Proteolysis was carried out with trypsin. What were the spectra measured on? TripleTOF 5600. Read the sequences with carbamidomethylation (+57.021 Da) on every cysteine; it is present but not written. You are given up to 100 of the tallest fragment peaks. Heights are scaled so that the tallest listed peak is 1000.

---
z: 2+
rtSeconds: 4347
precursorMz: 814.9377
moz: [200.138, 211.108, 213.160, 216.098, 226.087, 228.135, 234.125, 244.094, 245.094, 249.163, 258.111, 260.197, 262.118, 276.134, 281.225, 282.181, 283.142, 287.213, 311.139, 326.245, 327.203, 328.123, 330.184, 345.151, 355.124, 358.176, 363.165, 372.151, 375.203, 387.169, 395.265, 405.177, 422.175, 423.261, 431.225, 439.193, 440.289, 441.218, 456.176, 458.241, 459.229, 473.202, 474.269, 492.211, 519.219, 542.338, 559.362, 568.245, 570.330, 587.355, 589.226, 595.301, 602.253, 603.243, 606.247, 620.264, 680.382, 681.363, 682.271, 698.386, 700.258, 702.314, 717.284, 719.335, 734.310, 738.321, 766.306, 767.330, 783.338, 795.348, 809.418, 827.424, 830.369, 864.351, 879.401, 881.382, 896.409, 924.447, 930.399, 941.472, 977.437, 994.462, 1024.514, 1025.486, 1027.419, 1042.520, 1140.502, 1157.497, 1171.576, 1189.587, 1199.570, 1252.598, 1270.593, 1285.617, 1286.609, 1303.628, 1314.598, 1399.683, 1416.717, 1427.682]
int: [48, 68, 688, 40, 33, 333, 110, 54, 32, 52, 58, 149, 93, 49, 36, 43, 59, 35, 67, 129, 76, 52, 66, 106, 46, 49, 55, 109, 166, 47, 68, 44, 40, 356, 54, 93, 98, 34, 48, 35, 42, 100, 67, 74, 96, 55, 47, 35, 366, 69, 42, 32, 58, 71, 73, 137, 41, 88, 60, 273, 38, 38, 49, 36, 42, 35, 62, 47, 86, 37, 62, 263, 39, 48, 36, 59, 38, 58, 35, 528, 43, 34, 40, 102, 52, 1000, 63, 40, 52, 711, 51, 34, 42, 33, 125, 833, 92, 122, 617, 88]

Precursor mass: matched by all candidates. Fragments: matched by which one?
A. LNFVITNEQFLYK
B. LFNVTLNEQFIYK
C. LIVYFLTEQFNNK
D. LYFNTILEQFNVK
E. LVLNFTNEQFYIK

(E)
Per candidate, the matched b and y ions number 10 for A, 7 for B, 3 for C, 0 for D and 15 for E.

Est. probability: 99%
Peak identities:
1042.520 → y8
1303.628 → y10
1189.587 → y9
213.160 → b2
1416.717 → y11
941.472 → y7
570.330 → y4
423.261 → y3
228.135 → internal-LN
698.386 → y5
827.424 → y6
375.203 → internal-LNF
260.197 → y2
326.245 → b3
1286.609 → y10-NH3
1399.683 → y11-NH3
234.125 → internal-NF-CO
372.151 → internal-NEQ
1025.486 → y8-NH3
473.202 → internal-TNEQ
440.289 → b4
519.219 → internal-NEQF
262.118 → internal-NF
681.363 → y5-NH3
327.203 → internal-VLN
492.211 → internal-FTNE
587.355 → b5
474.269 → internal-VLNF
311.139 → internal-FY
809.418 → y6-H2O
283.142 → internal-FY-CO
924.447 → y7-NH3
258.111 → internal-EQ
363.165 → internal-NFT
244.094 → internal-NE
1171.576 → y9-H2O
276.134 → internal-QF
200.138 → internal-LN-CO
387.169 → internal-EQF-H2O
559.362 → a5
405.177 → internal-EQF
216.098 → internal-TN
1024.514 → y8-H2O
1285.617 → y10-H2O
595.301 → y9 2+